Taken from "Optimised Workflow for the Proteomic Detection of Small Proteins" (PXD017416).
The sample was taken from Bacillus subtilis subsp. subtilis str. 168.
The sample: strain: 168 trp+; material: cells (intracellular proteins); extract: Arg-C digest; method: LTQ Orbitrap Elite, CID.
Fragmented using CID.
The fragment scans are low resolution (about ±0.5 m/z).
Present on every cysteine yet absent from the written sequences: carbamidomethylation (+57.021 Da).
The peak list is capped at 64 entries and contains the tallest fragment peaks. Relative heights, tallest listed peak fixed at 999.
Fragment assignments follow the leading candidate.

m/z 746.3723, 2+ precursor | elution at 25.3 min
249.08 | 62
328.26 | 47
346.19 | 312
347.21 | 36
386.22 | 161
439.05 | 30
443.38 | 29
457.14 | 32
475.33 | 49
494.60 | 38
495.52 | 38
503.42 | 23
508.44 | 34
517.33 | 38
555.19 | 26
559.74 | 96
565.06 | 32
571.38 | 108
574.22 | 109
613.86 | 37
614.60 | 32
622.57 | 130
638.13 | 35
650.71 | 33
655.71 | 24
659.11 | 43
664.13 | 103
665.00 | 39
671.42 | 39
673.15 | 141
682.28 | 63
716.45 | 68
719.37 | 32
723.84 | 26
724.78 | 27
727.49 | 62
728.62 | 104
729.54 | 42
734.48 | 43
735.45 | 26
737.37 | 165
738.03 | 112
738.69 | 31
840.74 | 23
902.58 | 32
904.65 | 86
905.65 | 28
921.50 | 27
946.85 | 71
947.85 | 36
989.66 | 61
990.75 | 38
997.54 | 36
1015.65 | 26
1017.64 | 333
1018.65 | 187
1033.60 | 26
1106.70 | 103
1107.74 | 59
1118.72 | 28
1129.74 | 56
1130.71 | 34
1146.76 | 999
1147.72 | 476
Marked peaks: 249.08 = y2; 328.26 = y3-H2O; 346.19 = y3; 386.22 = b3; 443.38 = b4; 475.33 = y4; 571.38 = b5; 574.22 = b10++; 622.57 = b11++; 664.13 = b12-H2O++; 673.15 = b12++; 716.45 = b6-H2O; 734.48 = b6; 735.45 = b6 isotope; 737.37 = precursor-H2O++; 904.65 = b8; 905.65 = b8 isotope; 921.50 = y8; 989.66 = a9; 1017.64 = b9; 1018.65 = b9 isotope; 1106.70 = y10; 1107.74 = y10 isotope; 1118.72 = a10; 1129.74 = b10-NH3; 1130.71 = b10-NH3 isotope; 1146.76 = b10; 1147.72 = b10 isotope
Potential peptides:
- RNDGKYGLIEPTE [99%]
Modifications: none
Formula: C64H102N18O23
Calculated mass: 1490.7365 Da
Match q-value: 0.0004
From protein: Ribosome hibernation promotion factor (yvyD, P28368)
Neutral mass: 1490.730 Da